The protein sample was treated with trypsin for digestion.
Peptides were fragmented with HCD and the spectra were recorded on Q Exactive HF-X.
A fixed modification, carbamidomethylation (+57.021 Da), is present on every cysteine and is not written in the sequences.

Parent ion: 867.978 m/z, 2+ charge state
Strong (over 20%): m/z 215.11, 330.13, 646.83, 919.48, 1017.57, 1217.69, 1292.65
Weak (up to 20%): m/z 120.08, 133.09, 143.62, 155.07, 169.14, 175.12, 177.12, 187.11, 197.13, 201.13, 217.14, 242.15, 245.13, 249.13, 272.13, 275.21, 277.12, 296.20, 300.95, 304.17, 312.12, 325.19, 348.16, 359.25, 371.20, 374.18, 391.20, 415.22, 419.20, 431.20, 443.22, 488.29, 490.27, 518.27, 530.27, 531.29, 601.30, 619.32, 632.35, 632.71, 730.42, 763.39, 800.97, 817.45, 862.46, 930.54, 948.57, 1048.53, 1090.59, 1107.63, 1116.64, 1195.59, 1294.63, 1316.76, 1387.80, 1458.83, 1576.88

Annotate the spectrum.
y1 +R (175.12), y3 +AI (359.25), y4 +E (488.29), y6 +EL (730.42), y7 +S (817.45), y8 +I (930.54), y9 +S (1017.57), y10 +V (1116.64), y11 +T (1217.69), y12 +V (1316.76), y13 +A (1387.80), y14 +A (1458.83), b2 +FE (277.12), b3 +A (348.16), b4 +A (419.20), b5 +V (518.27), b6 +T (619.32), a2 (249.13), a4 (391.20), a5 (490.27), internal-AAV (242.15), internal-EAA (272.13), internal-EAAV (371.20), internal-ELEA (443.22), immonium F (120.08)

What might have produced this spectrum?
FEAAVTVSISELEAIR
Confidence: 99%

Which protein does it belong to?
Phosphoenolpyruvate-protein phosphotransferase (ptsI, A0A2X0QXN3, Brochothrix thermosphacta), residues 45 to 60 (other genes whose proteins hold it: 1).

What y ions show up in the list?
y1, y3, y4, y6, y7, y8, y9, y10, y11, y12, y13 and y14.

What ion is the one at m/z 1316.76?
For m/z 1316.76, the assignment is y12: the last 12 residues (VTVSISELEAIR), charge 1+.

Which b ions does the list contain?
b2, b3, b4, b5 and b6.